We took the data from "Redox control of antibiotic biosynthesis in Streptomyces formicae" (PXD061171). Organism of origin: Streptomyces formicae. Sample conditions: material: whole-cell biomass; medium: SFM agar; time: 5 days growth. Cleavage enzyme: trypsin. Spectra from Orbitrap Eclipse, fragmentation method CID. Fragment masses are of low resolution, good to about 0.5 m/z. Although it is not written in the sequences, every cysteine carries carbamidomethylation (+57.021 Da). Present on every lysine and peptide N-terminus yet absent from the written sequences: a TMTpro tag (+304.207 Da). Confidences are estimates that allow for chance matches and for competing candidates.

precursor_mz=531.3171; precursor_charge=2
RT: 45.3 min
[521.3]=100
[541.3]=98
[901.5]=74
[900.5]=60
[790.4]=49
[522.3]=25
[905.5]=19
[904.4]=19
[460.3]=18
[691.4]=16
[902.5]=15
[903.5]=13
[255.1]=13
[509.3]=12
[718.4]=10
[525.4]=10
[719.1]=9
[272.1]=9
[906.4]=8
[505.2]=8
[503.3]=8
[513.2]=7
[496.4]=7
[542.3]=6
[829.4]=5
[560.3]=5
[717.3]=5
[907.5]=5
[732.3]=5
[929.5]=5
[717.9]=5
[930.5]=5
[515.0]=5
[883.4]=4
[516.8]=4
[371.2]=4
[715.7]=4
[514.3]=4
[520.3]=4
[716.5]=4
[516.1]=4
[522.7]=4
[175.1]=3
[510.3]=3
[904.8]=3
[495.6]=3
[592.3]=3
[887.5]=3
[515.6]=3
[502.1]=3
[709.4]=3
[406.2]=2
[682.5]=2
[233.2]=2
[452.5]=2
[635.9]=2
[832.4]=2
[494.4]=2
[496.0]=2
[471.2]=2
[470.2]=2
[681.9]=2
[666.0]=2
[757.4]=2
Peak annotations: 175.1: y1 +R; 272.1: y2 +P; 371.2: y3 +V; 470.2: y4 +V; 541.3: y5 +A; 406.2: b1 +T; 521.3: b2 +D; 592.3: b3 +A; 691.4: b4 +V; 790.4: b5 +V; 887.5: b6 +P; 255.1: y2-NH3; 503.3: b2-H2O; 542.3: y5 iso1
Sequences that fit:
1. TDAVVPR (very high)
Modified residues: only the fixed ones; Formula: C40[13C]7H81N11[15N]2O14; Calculated mass: 1060.6201 Da; Precursor error: -0.5 ppm; Matched intensity: 42%; Backbone bonds with an ion: 6 of 6; Neutral mass: 1060.620 Da; Order taken from the database: none